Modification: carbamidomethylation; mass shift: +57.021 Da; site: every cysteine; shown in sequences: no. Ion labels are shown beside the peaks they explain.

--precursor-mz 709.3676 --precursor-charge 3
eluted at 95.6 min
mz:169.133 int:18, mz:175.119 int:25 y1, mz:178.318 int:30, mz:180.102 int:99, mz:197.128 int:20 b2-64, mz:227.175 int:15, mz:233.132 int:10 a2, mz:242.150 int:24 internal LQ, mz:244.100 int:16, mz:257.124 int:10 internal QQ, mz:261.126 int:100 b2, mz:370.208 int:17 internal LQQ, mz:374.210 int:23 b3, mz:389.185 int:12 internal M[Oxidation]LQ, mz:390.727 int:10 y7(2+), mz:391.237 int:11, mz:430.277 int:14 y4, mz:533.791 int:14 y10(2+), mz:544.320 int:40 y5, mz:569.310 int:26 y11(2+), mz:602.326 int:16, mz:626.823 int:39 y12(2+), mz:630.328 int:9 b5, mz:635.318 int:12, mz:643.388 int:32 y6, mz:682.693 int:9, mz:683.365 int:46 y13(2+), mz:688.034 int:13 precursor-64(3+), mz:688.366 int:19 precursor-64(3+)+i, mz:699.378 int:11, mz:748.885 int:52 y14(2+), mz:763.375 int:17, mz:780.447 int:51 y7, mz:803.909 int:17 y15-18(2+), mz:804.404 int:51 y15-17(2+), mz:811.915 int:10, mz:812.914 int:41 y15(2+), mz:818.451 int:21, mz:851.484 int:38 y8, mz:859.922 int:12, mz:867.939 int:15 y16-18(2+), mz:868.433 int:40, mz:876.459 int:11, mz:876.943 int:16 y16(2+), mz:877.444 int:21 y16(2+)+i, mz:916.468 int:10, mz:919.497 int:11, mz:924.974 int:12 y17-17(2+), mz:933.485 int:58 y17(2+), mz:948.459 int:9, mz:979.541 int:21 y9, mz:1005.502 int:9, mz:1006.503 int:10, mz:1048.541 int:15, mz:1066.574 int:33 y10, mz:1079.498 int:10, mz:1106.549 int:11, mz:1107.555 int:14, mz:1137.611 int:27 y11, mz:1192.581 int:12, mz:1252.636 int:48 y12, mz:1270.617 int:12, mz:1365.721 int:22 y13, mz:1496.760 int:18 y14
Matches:
  LM[Oxidation]LQQMIDASQAHVNGVVR: high, 99%
Modifications: oxidation on M2; Elemental formula: C89H152N28O28S2; Calculated monoisotopic mass: 2125.0772 Da; Precursor error: +1.8 ppm; Matched intensity: 69%; Bond coverage: 15 of 18; Observed mass: 2125.081 Da
Likely also present: ANGQITAAQYTELQM[Oxidation]ELAR (3+), giving 635.318: y5, 763.375: y6, 876.459: y7, 1005.502: y8, 1106.549: y9

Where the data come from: The sample: organism: Homo sapiens; method: Orbitrap Fusion Lumos, trypsin digest, EThcD. The sample was digested using trypsin. Fragmentation: HCD.